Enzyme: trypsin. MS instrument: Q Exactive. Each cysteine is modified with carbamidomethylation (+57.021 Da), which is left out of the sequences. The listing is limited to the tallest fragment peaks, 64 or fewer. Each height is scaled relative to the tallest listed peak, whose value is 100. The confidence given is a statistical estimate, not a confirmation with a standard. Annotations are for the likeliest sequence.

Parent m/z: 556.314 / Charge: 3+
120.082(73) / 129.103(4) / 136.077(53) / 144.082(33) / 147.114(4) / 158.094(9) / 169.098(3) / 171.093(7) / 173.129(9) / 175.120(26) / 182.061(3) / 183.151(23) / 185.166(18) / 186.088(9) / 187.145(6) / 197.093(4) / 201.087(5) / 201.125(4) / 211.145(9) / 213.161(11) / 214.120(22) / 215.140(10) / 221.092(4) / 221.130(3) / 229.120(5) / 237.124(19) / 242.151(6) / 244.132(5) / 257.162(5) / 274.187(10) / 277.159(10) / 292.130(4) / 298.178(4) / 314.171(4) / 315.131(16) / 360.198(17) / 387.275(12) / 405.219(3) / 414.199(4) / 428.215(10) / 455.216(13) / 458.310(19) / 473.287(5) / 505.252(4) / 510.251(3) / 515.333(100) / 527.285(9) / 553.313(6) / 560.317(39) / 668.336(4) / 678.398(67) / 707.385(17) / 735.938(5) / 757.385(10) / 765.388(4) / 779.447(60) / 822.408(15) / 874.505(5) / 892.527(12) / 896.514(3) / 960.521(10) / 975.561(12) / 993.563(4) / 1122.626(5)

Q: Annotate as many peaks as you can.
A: y(1) +R 175.120 | y(2) +V 274.187 | y(3) +I 387.275 | y(4) +A 458.310 | y(5) +G 515.333 | y(6) +Y 678.398 | y(7) +T 779.447 | y(8) +L 892.527 | b(2) +VN 214.120 | b(4) +AE 414.199 | b(5) +L 527.285 | y(1)-NH3 158.094 | y(9)-H2O 975.561 | y(10)-H2O 1122.626 | b(2)-NH3 197.093 | b(5)-NH3 510.251 | b(7)-H2O 757.385 | a(3) 257.162 | int. IV-CO 185.166 | int. NA 186.088 | int. TL-CO 187.145 | int. AE 201.087 | int. IV 213.161 | int. TL 215.140 | int. YG 221.092 | int. GAI 242.151 | int. YGA 292.130 | int. AEL 314.171 | int. NAE 315.131 | int. NAEL 428.215 | immonium F 120.082 | immonium Y 136.077

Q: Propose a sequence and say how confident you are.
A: VNAELFTLTYGAIVR
Match probability: 0.99

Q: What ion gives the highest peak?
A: m/z 515.333 = y(5); the last 5 residues (GAIVR), charge 1+.

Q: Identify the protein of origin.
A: Trafficking protein particle complex subunit (TRAPPC3, F4K1U5), residues 19 to 33; number of other genes with the same peptide: 1.